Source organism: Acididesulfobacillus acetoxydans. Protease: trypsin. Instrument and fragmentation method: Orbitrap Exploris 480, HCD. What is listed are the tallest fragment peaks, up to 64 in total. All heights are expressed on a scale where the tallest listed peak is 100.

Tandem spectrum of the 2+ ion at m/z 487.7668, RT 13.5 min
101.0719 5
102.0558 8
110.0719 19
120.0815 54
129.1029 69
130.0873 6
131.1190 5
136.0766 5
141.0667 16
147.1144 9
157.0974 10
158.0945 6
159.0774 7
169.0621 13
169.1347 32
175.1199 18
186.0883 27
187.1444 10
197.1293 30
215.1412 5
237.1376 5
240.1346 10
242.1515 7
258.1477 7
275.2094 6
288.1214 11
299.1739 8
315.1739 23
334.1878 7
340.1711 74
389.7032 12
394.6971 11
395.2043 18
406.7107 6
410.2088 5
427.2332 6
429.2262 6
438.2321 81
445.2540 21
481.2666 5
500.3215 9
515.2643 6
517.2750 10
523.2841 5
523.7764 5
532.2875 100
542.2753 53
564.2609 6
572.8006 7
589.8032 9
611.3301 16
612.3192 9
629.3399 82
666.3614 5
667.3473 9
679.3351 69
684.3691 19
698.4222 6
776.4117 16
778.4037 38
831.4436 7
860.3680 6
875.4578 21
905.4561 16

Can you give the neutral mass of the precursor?
Result 973.519 Da; calc: (m/z − 1.00728) × 2.

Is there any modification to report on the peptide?
None.

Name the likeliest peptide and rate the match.
* VPVHFYGR | 0.99

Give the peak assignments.
110.0719 imm. H, 120.0815 imm. F, 136.0766 imm. Y, 158.0945 y1-NH3, 169.1347 a2, 175.1199 y1, 197.1293 b2, 237.1376 internal VH, 334.1878 internal PVH, 340.1711 y5(2+), 389.7032 y6(2+), 395.2043 y3, 438.2321 y7(2+), 542.2753 y4, 679.3351 y5, 778.4037 y6, 875.4578 y7
Likely also present: ANLQKEFPSGNVR, charge 3, m/z 487.26; its peaks: 186.0883 b2, 299.1739 b3, 427.2332 b4, 445.2540 y4, 532.2875 y5, 629.3399 y6, 684.3691 b6, 776.4117 y7, 831.4436 b7, 905.4561 y8